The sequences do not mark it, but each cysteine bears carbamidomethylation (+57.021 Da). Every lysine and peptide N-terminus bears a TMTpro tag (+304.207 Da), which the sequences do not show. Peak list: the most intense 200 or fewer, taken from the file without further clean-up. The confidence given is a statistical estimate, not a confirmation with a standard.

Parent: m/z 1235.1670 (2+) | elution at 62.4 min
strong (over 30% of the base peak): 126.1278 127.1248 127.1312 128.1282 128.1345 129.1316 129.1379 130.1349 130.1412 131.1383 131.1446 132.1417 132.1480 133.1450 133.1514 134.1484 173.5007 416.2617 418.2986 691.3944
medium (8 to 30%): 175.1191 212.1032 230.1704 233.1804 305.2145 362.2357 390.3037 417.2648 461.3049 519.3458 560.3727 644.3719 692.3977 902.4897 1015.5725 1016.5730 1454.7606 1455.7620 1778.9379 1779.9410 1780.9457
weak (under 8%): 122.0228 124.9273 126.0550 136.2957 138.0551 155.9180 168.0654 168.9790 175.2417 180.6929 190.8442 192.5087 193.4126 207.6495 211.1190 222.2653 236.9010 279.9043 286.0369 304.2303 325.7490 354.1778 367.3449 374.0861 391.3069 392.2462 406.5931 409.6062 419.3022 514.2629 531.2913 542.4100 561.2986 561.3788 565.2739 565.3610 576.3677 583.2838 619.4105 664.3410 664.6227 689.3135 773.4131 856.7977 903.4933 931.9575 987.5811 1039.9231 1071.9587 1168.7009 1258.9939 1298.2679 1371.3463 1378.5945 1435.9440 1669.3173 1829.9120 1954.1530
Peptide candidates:
  ITGDPNIPAGQQTVEIDLQR (high)
Modifications: only the fixed ones; Elemental formula: C100[13C]7H178N28[15N]2O36; Calculated mass: 2468.3196 Da; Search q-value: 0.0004
Peak assignments:
- 126.1278: tag reporter
- 127.1248: tag reporter
- 127.1312: tag reporter
- 128.1282: tag reporter
- 128.1345: tag reporter
- 129.1316: tag reporter
- 129.1379: tag reporter
- 130.1349: tag reporter
- 130.1412: tag reporter
- 131.1383: tag reporter
- 131.1446: tag reporter
- 132.1417: tag reporter
- 132.1480: tag reporter
- 133.1450: tag reporter
- 133.1514: tag reporter
- 134.1484: tag reporter
- 175.1191: y(1)
- 212.1032: internal PN
- 305.2145: tag ion
- 354.1778: internal PAGQ
- 390.3037: a(1)
- 391.3069: a(1) isotope
- 416.2617: y(3)
- 417.2648: y(3) isotope
- 418.2986: b(1)
- 419.3022: b(1) isotope
- 514.2629: y(4)-NH3
- 519.3458: b(2)
- 531.2913: y(4)
- 576.3677: b(3)
- 583.2838: internal PAGQQT
- 644.3719: y(5)
- 691.3944: b(4)
- 692.3977: b(4) isotope
- 773.4131: y(6)
- 902.4897: b(6)
- 903.4933: b(6) isotope
- 987.5811: a(7)
- 1015.5725: b(7)
- 1016.5730: b(7) isotope
- 1454.7606: y(13)
- 1455.7620: y(13) isotope
- 1778.9379: y(16)

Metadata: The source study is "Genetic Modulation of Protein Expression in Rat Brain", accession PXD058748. The biological source of the sample is Rattus norvegicus. For digestion, trypsin was used. Tandem mass spectra were obtained on Orbitrap Fusion by means of HCD fragmentation.